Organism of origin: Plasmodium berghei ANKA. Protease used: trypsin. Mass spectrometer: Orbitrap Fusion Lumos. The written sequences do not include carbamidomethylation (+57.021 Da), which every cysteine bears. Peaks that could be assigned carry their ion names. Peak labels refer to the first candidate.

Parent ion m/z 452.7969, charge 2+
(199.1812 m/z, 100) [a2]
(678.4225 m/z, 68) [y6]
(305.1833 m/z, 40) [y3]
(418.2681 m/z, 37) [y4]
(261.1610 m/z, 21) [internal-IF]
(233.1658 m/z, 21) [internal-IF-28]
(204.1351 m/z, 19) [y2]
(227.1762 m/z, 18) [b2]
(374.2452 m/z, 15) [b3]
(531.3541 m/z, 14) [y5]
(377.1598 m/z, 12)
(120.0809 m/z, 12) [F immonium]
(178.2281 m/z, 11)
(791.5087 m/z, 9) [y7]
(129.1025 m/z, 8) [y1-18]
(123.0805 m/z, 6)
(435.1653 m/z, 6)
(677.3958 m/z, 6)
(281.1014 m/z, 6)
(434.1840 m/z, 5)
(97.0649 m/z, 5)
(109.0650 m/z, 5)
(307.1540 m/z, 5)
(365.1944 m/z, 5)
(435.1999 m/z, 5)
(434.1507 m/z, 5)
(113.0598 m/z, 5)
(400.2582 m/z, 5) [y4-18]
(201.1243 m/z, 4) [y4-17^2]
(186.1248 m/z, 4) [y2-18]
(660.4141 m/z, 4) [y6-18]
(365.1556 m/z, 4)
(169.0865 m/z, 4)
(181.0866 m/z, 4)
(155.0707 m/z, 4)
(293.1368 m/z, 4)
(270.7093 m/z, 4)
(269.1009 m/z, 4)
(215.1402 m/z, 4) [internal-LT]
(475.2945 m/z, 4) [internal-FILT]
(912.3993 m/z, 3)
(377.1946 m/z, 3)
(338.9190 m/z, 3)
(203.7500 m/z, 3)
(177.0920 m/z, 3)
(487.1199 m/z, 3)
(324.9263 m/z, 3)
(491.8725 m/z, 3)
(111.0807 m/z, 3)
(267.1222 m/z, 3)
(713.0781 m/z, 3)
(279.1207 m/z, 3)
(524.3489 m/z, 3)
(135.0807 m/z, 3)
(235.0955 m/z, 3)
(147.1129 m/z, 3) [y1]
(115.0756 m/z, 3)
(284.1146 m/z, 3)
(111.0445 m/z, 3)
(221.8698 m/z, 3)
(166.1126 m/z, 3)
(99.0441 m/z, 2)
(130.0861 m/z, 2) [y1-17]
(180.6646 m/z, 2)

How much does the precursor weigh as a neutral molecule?
Taking the proton mass 1.00728 off the m/z and then multiplying by 2 gives 903.579 Da.

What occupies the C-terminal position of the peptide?
Lysine (K)

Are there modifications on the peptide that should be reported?
Modifications to report: none.

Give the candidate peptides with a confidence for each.
LIFILTGK 99%

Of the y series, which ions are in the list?
y1, y2, y3, y4, y5, y6 and y7.